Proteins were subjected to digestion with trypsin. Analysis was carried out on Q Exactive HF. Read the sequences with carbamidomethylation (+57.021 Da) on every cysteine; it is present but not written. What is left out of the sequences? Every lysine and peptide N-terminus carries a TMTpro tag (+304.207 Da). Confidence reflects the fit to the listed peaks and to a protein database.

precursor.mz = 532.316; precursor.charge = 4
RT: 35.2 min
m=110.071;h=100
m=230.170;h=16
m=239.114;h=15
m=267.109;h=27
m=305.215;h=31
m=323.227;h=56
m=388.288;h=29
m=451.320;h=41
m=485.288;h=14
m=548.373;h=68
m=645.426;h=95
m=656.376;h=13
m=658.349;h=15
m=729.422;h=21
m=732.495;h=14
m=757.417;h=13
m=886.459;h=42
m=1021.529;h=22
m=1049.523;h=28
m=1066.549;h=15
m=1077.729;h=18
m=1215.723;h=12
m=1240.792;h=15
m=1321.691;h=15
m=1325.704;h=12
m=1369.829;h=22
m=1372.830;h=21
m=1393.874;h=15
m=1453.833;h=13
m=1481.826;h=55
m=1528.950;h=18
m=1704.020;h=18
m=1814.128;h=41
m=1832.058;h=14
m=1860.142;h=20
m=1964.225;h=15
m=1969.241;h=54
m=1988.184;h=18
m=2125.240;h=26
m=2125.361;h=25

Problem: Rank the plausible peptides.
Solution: HESVEYKPPK - confident

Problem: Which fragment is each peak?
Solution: 451.32 is y1 | 548.37 is y2 | 645.43 is y3 | 1077.73 is y4 | 1240.79 is y5 | 1369.83 is y6 | 658.35 is b3 | 757.42 is b4 | 886.46 is b5 | 1049.52 is b6 | 1481.83 is b7 | 729.42 is a4 | 1021.53 is a6 | 1453.83 is a7 | 110.07 is imm. H | 305.22 is intact tag

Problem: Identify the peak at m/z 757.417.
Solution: m/z 757.417 is assigned as b4, that is, the first 4 residues (HESV), charge 1+.

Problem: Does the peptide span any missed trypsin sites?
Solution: No missed sites.